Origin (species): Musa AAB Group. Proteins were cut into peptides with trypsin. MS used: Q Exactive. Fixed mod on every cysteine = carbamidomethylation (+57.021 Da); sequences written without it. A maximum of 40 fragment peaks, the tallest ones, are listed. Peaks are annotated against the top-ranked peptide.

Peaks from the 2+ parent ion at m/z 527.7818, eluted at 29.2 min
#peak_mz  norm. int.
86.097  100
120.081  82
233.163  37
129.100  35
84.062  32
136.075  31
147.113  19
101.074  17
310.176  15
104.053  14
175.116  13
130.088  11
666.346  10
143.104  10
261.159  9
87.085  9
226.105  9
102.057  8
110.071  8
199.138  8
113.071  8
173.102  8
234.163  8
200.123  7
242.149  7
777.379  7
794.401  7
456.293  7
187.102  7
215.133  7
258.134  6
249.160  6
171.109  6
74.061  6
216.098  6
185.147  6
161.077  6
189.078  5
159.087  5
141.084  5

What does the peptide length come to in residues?
9 residues long.

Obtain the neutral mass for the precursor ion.
That works out to 1053.549 Da: (m/z − 1.00728) × 2.

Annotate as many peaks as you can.
86.097 -> imm. L/I; 120.081 -> imm. F; 130.088 -> y1-NH3; 136.075 -> imm. Y; 147.113 -> y1; 233.163 -> a2; 242.149 -> LQ internal; 261.159 -> b2; 310.176 -> y2; 666.346 -> y6; 777.379 -> y7-NH3; 794.401 -> y7

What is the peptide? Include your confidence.
FLQAAVDYK
Posterior probability: 99%
Runners-up: none

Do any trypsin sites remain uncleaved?
No site was missed.

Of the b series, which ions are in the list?
b2.

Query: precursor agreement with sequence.
The calculated value is m/z 527.7820, and the resulting error is -0.4 ppm.